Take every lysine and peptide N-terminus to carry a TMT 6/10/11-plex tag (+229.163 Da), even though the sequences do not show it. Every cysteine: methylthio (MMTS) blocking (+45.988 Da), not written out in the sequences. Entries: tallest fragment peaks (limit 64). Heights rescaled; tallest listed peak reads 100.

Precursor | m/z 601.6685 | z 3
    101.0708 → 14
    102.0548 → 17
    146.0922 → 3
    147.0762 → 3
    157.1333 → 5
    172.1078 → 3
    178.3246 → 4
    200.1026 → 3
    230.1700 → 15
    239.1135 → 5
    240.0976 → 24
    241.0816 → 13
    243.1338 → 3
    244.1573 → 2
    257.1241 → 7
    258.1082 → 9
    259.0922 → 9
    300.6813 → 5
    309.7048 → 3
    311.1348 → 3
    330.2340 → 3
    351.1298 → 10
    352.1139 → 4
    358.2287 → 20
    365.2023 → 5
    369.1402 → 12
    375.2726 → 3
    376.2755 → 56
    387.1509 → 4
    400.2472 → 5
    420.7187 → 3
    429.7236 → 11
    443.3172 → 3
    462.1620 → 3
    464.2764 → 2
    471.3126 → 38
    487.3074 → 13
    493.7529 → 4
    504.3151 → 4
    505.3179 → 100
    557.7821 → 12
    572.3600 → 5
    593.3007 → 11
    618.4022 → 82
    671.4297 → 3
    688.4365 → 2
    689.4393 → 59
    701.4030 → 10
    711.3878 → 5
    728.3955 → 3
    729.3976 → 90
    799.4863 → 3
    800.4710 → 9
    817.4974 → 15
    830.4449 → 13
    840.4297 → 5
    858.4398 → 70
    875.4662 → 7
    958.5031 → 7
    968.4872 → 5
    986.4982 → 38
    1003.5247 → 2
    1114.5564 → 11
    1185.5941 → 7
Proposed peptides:
- QLEEEQQALQ(+0.98)K - firm, 99%
PTMs: deamidation on Q10
Molecular formula: C72[13C]8H133N17[15N]2O27
Error: +0.5 ppm
Matched intensity: 86%
Backbone bonds with an ion: 9 of 10
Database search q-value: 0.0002
Observed mass: 1801.984 Da
Order not shown by the fragments: none
Marked peaks:
* 101.0708 = immonium Q
* 102.0548 = immonium E
* 172.1078 = internal QA-CO
* 200.1026 = internal QA
* 230.1700 = whole tag
* 240.0976 = internal EQ-H2O
* 241.0816 = internal EE-H2O
* 243.1338 = internal LE
* 257.1241 = internal QQ
* 258.1082 = internal EQ
* 259.0922 = internal EE
* 309.7048 = y(3)++
* 330.2340 = a(1)
* 358.2287 = b(1)
* 369.1402 = internal EEQ-H2O
* 376.2755 = y(1)
* 387.1509 = internal EEQ
* 443.3172 = a(2)
* 471.3126 = b(2)
* 487.3074 = y(2)-H2O
* 505.3179 = y(2)
* 572.3600 = a(3)
* 618.4022 = y(3)
* 671.4297 = y(4)-H2O
* 689.4393 = y(4)
* 701.4030 = a(4)
* 711.3878 = b(4)-H2O
* 729.3976 = b(4)
* 800.4710 = y(5)-NH3
* 817.4974 = y(5)
* 830.4449 = a(5)
* 840.4297 = b(5)-H2O
* 858.4398 = b(5)
* 958.5031 = a(6)
* 968.4872 = b(6)-H2O
* 986.4982 = b(6)
* 1114.5564 = b(7)
* 1185.5941 = b(8)

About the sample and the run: Source organism: Mus musculus. The sample: strain: C57BL/6J; material: quadriceps muscle; extract: TiO2 phosphopeptide enrichment (acetyl-lysine flow-through); sex: female; mixed groups: young, aged, aged + Corylin, pooled reference. Enzyme used for proteolysis: trypsin. Spectra from Orbitrap Fusion Lumos.